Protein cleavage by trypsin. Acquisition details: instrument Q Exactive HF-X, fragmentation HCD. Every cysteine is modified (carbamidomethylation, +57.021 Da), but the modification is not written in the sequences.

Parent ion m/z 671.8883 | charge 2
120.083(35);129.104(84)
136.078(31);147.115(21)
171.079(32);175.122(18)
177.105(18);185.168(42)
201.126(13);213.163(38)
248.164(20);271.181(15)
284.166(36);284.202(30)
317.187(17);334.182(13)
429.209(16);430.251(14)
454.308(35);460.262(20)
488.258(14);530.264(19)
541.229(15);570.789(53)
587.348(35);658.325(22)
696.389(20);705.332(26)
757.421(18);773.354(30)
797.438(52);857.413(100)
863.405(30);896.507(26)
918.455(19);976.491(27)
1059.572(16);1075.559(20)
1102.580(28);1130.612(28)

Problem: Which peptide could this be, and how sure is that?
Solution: LVAYVTGVEHVR (confident, 99%)

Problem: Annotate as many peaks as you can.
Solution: y1 (175.122) | y6 (696.389) | y7 (797.438) | y8 (896.507) | y9 (1059.572) | y10 (1130.612) | b2 (213.163) | b3 (284.202) | a2 (185.168) | int. VAY (334.182) | immonium Y (136.078)

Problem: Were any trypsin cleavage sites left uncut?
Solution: Missed sites: 0.

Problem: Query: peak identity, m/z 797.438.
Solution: At m/z 797.438 the ion is y7, which denotes the last 7 residues (TGVEHVR), charge 1+.

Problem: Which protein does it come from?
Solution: Asparagine--tRNA ligase (asnC, A0A1D2K913, Brochothrix thermosphacta), residues 405 to 416 (not unique: other genes encoding it, 1).